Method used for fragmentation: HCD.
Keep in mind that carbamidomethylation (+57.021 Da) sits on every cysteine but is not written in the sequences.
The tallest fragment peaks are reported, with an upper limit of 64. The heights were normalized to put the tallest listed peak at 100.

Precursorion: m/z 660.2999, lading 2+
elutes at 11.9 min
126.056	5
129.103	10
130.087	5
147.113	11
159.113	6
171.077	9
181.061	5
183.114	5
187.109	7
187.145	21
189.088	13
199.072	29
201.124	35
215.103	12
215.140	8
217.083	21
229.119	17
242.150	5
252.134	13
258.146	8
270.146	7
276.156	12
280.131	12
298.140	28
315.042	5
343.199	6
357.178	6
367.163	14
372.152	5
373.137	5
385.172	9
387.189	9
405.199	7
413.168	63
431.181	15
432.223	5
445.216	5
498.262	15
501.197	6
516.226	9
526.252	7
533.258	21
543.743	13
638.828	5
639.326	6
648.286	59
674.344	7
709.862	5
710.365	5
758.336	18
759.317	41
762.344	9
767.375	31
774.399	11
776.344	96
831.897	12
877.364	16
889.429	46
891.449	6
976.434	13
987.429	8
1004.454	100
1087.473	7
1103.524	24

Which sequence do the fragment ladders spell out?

The precursor at m/z 660.2999, charge 2+, has a neutral mass of 1318.585 Da.

The y ladder begins at 19.018 (water plus a proton) and is read from the C-terminus:
y1 147.113: +128.095 = K
y2 276.156: +129.043 = E
y3 405.199: +129.043 = E
y4 533.258: +128.059 = Q
y5 648.286: +115.028 = D
y6 776.344: +128.058 = Q
y7 889.429: +113.085 = L/I
y8 1004.454: +115.025 = D
y9 1103.524: +99.070 = V
From: last y ion; to: whole peptide (MH+); difference: 216.07 = a gap that may be D + T, or E + S (this step gives no order)

For the b series, read from the N-terminus and start from a proton (1.007):
b2 217.083: +216.076 = a gap that may be D + T, or E + S (this step gives no order)
b4 431.181: +214.098 = a gap that may be D + V (this step gives no order)

Together the steps give [gap 216.076]VDLQDQEEK, with each open stretch written as its mass. Each L may be isoleucine.

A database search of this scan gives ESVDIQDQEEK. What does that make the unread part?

216.076 = ES (calculated 216.075)
Calculated mass 1318.589 Da; observed 1318.585 Da.

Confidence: 99%
Explained peaks: 147.113 -> y1 +K | 276.156 -> y2 +E | 405.199 -> y3 +E | 533.258 -> y4 +Q | 648.286 -> y5 +D | 776.344 -> y6 +Q | 889.429 -> y7 +I | 445.216 -> y7++ | 1004.454 -> y8 +D | 1103.524 -> y9 +V | 217.083 -> b2 +ES | 431.181 -> b4 +VD | 129.103 -> y1-H2O | 130.087 -> y1-NH3 | 258.146 -> y2-H2O | 387.189 -> y3-H2O | 516.226 -> y4-NH3 | 758.336 -> y6-H2O | 759.317 -> y6-NH3 | 987.429 -> y8-NH3 | 199.072 -> b2-H2O | 298.140 -> b3-H2O | 413.168 -> b4-H2O | 526.252 -> b5-H2O | 189.088 -> a2 | 159.113 -> internal SV-CO | 187.109 -> internal SV | 201.124 -> internal DI-CO | 215.103 -> internal VD | 229.119 -> internal DI | 242.150 -> internal IQ | 357.178 -> internal DIQ | 372.152 -> internal QDQ | 373.137 -> internal DQE | 501.197 -> internal QDQE